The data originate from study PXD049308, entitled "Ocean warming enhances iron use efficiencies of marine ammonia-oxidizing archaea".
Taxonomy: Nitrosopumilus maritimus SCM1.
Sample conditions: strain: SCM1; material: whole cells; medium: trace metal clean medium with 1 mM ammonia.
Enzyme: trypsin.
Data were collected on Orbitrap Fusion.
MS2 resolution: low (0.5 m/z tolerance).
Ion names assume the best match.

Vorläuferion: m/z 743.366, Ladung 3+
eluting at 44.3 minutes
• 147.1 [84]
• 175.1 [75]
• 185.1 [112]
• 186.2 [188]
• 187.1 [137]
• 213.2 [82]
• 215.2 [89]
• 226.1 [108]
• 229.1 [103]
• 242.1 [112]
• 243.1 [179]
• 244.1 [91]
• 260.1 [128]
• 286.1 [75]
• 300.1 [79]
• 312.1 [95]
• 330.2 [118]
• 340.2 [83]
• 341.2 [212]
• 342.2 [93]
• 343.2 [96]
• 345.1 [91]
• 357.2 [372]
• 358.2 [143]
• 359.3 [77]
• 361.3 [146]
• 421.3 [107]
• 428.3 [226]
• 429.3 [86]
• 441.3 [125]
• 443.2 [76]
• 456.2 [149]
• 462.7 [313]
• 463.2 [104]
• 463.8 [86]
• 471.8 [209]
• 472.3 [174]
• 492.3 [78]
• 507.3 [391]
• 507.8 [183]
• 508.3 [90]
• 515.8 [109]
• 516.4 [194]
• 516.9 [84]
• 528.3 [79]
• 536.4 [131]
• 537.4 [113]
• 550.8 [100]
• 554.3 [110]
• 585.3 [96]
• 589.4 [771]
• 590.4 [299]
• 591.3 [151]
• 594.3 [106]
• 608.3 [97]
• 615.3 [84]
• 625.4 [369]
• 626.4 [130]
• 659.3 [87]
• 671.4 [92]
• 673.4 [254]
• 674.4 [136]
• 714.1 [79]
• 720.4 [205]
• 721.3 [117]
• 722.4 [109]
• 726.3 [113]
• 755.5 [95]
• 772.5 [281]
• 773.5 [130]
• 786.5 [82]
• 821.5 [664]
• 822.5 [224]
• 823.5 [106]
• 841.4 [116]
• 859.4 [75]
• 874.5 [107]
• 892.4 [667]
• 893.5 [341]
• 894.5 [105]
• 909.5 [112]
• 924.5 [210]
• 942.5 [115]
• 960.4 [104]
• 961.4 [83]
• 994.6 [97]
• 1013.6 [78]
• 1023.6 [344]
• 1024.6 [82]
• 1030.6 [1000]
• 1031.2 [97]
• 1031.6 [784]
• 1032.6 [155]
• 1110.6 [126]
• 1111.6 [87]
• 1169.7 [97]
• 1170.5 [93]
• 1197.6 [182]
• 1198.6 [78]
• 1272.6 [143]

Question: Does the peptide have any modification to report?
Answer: Nope.

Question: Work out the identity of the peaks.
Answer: 147.1 y1 +K; 260.1 y2 +L; 361.3 y3 +T; 492.3 y4 +M; 589.4 y5 +P; 720.4 y6 +M; 821.5 y7 +T; 892.4 y8 +A; 1023.6 y9 +M; 1110.6 y10 +S; 1197.6 y11 +S; 340.2 b3 +NPQ; 441.3 b4 +T; 554.3 b5 +L; 625.4 b6 +A; 772.5 b7 +F; 859.4 b8 +S; 960.4 b9 +T; 516.4 b10^2 +A; 874.5 y8-H2O; 536.4 b5-H2O; 608.3 b6-NH3; 841.4 b8-H2O; 942.5 b9-H2O; 1013.6 b10-H2O; 507.3 b10-H2O^2; 590.4 y5 13C; 626.4 b6 13C; 721.3 y6 13C; 773.5 b7 13C; 822.5 y7 13C; 893.5 y8 13C; 1024.6 y9 13C; 1111.6 y10 13C; 1198.6 y11 13C

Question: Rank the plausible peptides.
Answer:
#1 NPQTLAFSTASSMATMPMTLK (0.98)